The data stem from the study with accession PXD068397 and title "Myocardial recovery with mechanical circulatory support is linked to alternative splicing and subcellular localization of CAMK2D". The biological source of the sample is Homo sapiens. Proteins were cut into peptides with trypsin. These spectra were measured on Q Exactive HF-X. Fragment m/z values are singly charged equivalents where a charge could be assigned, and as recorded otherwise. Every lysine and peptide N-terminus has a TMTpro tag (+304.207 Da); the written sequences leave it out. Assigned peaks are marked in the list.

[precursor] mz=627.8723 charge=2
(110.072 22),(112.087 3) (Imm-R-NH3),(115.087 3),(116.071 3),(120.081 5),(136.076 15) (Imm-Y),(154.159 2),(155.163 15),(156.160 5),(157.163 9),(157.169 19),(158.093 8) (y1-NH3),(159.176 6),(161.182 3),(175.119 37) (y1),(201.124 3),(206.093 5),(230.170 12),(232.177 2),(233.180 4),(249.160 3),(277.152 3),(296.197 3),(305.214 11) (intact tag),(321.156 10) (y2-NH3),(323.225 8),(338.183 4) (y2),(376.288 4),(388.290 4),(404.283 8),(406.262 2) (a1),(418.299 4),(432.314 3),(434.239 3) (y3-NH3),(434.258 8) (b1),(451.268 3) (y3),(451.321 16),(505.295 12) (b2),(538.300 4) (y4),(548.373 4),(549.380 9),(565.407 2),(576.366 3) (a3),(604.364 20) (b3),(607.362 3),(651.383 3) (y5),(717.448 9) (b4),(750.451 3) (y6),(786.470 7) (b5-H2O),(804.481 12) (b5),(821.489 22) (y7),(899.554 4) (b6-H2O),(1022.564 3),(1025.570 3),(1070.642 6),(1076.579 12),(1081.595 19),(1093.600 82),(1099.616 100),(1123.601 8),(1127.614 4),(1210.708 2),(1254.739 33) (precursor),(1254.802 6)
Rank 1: EAVLSLYR (prob. 99%)
Elemental formula: C51[13C]7H96N12[15N]2O16 | Backbone bonds with an ion: 7 of 7 | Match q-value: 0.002 | Protein's organism: Homo sapiens | Order not shown by the fragments: none